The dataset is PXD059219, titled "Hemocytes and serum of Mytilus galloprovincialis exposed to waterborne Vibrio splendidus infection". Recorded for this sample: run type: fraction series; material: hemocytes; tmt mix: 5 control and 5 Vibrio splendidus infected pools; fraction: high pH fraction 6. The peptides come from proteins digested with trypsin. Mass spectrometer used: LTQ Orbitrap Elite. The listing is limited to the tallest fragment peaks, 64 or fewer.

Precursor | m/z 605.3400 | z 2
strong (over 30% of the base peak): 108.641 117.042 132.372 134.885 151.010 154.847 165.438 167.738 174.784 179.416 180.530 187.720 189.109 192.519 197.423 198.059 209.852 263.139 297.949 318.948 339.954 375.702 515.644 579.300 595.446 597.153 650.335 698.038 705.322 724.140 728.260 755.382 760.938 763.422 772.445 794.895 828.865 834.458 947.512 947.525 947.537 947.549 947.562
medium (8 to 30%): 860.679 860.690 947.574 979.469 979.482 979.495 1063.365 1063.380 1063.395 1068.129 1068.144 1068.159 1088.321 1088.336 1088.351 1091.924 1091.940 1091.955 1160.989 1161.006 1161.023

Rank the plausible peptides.
(+229.16)-DFSAIALPF
Confidence: secure
Could also be: none in contention

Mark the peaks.
  650.335 b(4)
  263.139 y(2)
  947.537 b(7)
  763.422 b(5)
  834.458 b(6)
  579.300 b(3)

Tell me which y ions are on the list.
y2.

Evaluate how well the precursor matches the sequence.
That is an error of +0.9 ppm, since the calculated m/z is 605.3395.

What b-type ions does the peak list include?
b3, b4, b5, b6 and b7.